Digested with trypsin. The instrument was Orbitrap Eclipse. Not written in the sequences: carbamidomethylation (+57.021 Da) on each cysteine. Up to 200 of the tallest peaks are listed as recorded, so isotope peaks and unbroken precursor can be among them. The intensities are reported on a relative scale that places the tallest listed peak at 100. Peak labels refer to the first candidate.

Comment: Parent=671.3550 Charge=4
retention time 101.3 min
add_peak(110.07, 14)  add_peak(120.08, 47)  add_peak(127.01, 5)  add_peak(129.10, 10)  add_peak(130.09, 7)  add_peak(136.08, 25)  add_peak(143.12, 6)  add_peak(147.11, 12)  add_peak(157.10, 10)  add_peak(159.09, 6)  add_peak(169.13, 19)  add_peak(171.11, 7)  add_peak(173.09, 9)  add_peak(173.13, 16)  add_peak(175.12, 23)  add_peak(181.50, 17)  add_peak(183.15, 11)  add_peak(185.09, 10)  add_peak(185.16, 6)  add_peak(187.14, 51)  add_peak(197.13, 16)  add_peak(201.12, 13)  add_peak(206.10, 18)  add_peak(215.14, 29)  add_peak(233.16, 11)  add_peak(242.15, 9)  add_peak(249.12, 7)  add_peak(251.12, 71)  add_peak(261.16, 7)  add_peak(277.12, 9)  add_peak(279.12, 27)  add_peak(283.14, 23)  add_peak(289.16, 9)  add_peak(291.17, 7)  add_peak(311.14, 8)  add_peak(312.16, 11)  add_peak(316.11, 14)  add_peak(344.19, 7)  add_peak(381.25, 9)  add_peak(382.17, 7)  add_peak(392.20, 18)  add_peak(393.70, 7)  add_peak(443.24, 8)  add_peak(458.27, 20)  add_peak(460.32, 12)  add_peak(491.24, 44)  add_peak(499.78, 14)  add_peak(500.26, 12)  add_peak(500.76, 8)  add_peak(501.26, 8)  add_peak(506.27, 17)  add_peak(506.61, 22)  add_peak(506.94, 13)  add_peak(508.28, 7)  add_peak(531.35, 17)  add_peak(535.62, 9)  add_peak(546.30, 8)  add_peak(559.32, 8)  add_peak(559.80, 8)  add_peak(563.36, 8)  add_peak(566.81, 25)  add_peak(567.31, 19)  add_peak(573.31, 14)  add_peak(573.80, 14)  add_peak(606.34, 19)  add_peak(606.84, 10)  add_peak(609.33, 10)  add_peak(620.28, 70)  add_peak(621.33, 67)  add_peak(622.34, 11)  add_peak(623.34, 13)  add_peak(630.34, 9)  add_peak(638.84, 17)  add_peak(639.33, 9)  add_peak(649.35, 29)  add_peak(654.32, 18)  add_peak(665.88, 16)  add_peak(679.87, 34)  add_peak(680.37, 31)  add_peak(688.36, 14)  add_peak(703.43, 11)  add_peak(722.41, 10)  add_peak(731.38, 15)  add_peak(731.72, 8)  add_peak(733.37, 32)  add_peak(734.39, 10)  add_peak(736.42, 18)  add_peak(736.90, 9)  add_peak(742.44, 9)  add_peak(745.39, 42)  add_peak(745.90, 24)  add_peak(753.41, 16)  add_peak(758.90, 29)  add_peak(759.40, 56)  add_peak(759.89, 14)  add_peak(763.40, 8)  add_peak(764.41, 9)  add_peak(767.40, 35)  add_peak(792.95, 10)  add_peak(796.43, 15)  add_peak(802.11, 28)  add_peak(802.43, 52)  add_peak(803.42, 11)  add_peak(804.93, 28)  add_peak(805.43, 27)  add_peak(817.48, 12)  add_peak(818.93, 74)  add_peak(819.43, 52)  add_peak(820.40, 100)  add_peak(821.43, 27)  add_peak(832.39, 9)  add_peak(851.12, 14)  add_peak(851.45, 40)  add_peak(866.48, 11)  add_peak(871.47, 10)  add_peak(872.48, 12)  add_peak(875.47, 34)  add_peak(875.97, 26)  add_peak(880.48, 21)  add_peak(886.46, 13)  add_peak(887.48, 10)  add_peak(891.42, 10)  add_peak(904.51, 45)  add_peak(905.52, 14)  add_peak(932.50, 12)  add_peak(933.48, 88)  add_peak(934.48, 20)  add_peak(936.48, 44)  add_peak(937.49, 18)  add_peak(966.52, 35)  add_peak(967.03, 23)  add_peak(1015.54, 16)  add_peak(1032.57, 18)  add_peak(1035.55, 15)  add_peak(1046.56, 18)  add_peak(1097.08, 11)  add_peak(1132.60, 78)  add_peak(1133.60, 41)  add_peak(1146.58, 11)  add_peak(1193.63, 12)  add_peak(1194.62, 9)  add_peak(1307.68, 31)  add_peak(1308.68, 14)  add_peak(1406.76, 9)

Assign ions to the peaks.
y1 at 175.12; y4 at 491.24; y5 at 620.28; y6 at 733.37; y7 at 820.40; y8 at 933.48; y9 at 1046.56; y10 at 1193.63; y11 at 1307.68; y12 at 1406.76; y20^3 at 764.41; y21^3 at 802.11; y22^3 at 851.12; b2 at 279.12; b3 at 392.20; b11^2 at 638.84; b12^2 at 688.36; b13^2 at 745.39; b14^2 at 818.93; b14^3 at 546.30; b15^2 at 875.47; b19^3 at 731.38; y13-H2O^2 at 763.40; b17-H2O^2 at 966.52; a2 at 251.12; imm H at 110.07; imm F at 120.08; b19^3 iso1 at 731.72; b13^2 iso1 at 745.90; y21^3 iso1 at 802.43; b14^2 iso1 at 819.43; y22^3 iso1 at 851.45; b15^2 iso1 at 875.97; y8 iso1 at 934.48; y10 iso1 at 1194.62; y11 iso1 at 1308.68

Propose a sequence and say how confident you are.
1. MFLVPRPNSPHVNFILSLENAMR: 0.99

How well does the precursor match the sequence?
The calculated m/z is 671.3556, so the error is -0.9 ppm.

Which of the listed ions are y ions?
y1, y4, y5, y6, y7, y8, y9, y10, y11, y12, y20, y21 and y22.

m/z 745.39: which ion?
The identity of the m/z 745.39 peak is b13^2: the first 13 residues (MFLVPRPNSPHVN), charge 2+.